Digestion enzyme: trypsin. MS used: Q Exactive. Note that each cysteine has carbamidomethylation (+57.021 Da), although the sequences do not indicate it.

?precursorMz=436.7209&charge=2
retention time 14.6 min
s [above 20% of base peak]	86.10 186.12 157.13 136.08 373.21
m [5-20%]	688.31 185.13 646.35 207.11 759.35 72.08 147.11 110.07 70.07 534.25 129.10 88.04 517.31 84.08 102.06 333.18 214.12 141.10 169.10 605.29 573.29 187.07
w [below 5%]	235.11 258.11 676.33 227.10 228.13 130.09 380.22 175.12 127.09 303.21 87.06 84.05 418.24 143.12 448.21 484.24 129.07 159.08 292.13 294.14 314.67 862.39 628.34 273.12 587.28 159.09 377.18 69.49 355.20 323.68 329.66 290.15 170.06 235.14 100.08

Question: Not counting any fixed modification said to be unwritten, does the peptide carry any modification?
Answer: No, nothing to report.

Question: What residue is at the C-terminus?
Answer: Lysine, written K.

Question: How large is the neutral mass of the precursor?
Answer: The expression (m/z − 1.00728) × 2 evaluates to 871.427 Da.

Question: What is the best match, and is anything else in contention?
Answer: LADAEPEK [99%]

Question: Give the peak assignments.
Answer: 70.07: imm P, 84.05: imm E-H2O, 84.08: imm K-NH3, 86.10: imm L/I, 88.04: imm D, 102.06: imm E, 129.10: y1-H2O, 130.09: y1-NH3, 147.11: y1, 157.13: a2, 159.08: internal AD-CO, 185.13: b2, 187.07: internal AD, 227.10: internal EP, 258.11: internal ADA, 355.20: y3-H2O, 373.21: y3, 484.24: y4-H2O, 573.29: y5, 688.31: y6, 759.35: y7
Probable second peptide in the scan: GGIEVDRK, charge 2, m/z 437.24; its peaks: 228.13: b3, 303.21: y2, 418.24: y3, 517.31: y4, 646.35: y5